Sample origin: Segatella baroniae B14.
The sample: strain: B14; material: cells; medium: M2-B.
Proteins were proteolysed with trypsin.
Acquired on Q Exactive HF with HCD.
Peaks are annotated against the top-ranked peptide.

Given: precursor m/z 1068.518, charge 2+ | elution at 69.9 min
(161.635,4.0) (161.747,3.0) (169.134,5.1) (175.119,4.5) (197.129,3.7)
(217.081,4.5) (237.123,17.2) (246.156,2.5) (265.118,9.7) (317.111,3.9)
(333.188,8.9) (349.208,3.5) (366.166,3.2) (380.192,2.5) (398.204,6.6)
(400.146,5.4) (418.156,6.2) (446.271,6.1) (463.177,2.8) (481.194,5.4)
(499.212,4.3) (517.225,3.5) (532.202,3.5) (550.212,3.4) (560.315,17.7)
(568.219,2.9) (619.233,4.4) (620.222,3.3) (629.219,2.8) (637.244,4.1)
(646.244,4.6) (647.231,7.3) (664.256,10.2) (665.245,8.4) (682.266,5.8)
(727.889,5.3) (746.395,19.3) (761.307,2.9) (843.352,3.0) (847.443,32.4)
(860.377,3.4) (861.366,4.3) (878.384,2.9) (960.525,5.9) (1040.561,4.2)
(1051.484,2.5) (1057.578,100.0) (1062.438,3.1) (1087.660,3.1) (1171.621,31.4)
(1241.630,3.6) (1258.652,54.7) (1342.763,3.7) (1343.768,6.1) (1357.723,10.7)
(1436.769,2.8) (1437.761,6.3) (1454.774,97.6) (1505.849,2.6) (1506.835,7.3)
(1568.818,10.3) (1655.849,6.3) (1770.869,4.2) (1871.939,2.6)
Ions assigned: 175.119 (y1 +R), 246.156 (y2 +A), 333.188 (y3 +S), 446.271 (y4 +L), 560.315 (y5 +N), 746.395 (y6 +W), 847.443 (y7 +T), 960.525 (y8 +I), 1057.578 (y9 +P), 1171.621 (y10 +N), 1258.652 (y11 +S), 1357.723 (y12 +V), 1454.774 (y13 +P), 727.889 (y13 2+), 1568.818 (y14 +N), 1655.849 (y15 +S), 1770.869 (y16 +D), 1871.939 (y17 +T), 265.118 (b2 +TY), 366.166 (b3 +T), 481.194 (b4 +D), 568.219 (b5 +S), 682.266 (b6 +N), 878.384 (b8 +PV), 1040.561 (y9-NH3), 1241.630 (y11-NH3), 1436.769 (y13-H2O), 463.177 (b4-H2O), 550.212 (b5-H2O), 664.256 (b6-H2O), 665.245 (b6-NH3), 761.307 (b7-H2O), 860.377 (b8-H2O), 861.366 (b8-NH3), 1062.438 (b10-NH3), 237.123 (a2), 169.134 (int PV-CO), 197.129 (int PV), 217.081 (int TD), 317.111 (int DSN), 398.204 (int SNPV), 418.156 (int TDSN)
Best match: TYTDSNPVSNPITWNLSAR, probability 0.99
Mods: none; Chemical formula: C93H142N26O32; Calculated mass: 2135.0283 Da; Matched intensity: 86%; Backbone bonds with an ion: 17 of 18; Measured neutral mass: 2135.021 Da; Residues the ladder does not order: T1-Y2